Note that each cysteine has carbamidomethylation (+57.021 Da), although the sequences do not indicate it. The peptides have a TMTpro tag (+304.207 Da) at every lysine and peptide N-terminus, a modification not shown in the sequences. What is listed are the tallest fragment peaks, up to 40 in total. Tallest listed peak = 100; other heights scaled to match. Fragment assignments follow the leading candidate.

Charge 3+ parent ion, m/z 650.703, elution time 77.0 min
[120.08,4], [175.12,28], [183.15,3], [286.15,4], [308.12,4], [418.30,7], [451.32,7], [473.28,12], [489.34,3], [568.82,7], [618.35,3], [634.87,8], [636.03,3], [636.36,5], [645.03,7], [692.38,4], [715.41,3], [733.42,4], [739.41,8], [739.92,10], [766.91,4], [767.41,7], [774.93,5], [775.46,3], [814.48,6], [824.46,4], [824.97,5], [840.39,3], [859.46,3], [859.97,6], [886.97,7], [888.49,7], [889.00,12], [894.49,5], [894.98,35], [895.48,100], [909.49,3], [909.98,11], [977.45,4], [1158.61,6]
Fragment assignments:
y1 175.12
y4 473.28
y6 715.41
y7 814.48
y14 2+ 766.91
b1 418.30
b2 489.34
b5 775.46
y2-NH3 286.15
y10-NH3 1158.61
p-NH3 3+ 645.03
y14 2+ 13C 767.41
Candidate: LAGTQPLEVLEAVQR with a sodium ion in place of a proton (+21.982 Da); the site is not settled (confidence 90%)
Taxon: Mus musculus

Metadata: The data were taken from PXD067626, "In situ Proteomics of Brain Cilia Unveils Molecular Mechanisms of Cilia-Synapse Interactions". The sample material stems from Mus musculus. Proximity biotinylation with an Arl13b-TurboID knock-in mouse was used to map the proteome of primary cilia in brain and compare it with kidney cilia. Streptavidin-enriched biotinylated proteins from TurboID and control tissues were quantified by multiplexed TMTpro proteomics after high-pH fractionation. Conditions of this sample: extract: streptavidin-enriched biotinylated proteins; fraction: fraction 6. Digestion protease: trypsin. Fragment ions were generated by HCD.